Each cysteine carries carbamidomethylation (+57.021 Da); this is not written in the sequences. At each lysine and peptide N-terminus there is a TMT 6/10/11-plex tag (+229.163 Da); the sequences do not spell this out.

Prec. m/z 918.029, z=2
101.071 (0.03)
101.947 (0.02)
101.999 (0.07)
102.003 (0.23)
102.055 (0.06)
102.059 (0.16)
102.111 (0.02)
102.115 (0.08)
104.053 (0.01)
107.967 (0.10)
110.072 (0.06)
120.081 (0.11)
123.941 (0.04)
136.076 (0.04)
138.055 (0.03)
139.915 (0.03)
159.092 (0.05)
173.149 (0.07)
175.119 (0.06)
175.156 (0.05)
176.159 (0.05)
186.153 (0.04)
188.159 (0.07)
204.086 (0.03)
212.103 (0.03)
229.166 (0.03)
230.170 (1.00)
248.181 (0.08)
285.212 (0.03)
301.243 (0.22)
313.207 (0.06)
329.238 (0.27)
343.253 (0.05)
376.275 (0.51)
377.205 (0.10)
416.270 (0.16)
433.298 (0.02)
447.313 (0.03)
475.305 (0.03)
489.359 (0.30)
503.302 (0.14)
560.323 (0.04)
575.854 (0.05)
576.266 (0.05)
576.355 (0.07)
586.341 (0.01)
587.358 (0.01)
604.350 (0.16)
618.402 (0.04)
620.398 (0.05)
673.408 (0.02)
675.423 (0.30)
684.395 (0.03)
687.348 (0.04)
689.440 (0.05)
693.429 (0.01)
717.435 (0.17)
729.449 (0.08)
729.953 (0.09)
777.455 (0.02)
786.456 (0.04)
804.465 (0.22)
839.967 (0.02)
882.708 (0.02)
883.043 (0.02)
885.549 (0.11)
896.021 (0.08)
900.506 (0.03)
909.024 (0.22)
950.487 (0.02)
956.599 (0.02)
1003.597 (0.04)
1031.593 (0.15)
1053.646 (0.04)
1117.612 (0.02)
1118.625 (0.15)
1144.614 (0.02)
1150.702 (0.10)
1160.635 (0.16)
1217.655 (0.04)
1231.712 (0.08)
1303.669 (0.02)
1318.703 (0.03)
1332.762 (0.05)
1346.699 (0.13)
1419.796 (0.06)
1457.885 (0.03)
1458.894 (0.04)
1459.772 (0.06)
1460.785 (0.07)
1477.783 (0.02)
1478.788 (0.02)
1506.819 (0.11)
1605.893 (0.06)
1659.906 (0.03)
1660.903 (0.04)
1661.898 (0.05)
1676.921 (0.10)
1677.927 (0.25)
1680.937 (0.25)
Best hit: VSSTLSNLEGELK
Match confidence: 99%
Molecular formula: C74[13C]8H141N17[15N]2O27; Monoisotopic mass: 1834.0453 Da; Matched intensity: 58%; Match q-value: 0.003; Protein: Arginine kinase (Q9NH48)
Assigned peaks: 230.170 (tag ion); 376.275 (y1); 489.359 (y2); 675.423 (y4); 329.238 (b1); 804.465 (b6); 909.024 (precursor-H2O^2); 301.243 (a1); 717.435 (b5); 416.270 (b2); 604.350 (b4); 1160.635 (b9); 1118.625 (y8); 1031.593 (b8); 503.302 (b3); 1346.699 (b11); 1506.819 (y12); 1231.712 (y9); 576.355 (a4); 1460.785 (b12+i); 1419.796 (y11); 1459.772 (b12); 102.055 (imm(E)); 1332.762 (y10); 689.440 (a5); 618.402 (y3); 786.456 (b6-H2O); 1217.655 (b10); 1003.597 (a8); 1318.703 (a11); 900.506 (b7-H2O); 475.305 (a3); 586.341 (b4-H2O)

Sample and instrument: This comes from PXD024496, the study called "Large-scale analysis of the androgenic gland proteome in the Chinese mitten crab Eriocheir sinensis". The sample was taken from Eriocheir sinensis. Proteome profiling of the androgenic gland of the Chinese mitten crab, part of a genome project that combined multiple omics to study sexual development. Androgenic gland samples from three crabs were analysed with no experimental groups. The sample: material: androgenic gland. The proteins underwent trypsin digestion. How were the spectra acquired? On Q Exactive HF, using HCD.